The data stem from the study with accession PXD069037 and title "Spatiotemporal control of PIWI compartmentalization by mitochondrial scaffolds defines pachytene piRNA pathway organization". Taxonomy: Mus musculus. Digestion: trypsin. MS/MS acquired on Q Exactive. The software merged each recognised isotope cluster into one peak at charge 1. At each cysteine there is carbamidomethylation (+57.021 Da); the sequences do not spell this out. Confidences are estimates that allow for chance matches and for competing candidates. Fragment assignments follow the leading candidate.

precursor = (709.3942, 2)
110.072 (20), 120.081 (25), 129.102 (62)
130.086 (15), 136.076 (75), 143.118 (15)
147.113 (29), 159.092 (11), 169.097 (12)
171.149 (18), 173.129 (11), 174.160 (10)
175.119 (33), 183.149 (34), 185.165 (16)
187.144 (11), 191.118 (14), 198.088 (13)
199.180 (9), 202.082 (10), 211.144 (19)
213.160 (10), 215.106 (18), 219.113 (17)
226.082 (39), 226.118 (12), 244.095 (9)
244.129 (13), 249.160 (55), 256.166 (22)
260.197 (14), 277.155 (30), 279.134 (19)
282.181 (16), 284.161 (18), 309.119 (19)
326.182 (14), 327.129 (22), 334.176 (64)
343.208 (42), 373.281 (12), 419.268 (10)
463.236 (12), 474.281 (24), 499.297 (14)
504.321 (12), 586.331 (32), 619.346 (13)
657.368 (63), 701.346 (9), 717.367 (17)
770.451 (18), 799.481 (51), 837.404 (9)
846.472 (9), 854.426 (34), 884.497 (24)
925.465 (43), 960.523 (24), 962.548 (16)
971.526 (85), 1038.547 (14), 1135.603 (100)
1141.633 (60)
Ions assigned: 147.113 -> y1+ +K, 260.197 -> y2+ +I, 373.281 -> y3+ +L, 504.321 -> y4+ +M, 846.472 -> y7+ +NDI, 960.523 -> y8+ +N, 129.102 -> y1-H2O+, 130.086 -> y1-NH3+, 657.368 -> y11-NH3++
Best candidate: SRTLNNDIMLIK, 0.80; or none of these, 0.20
Observed mass: 1416.774 Da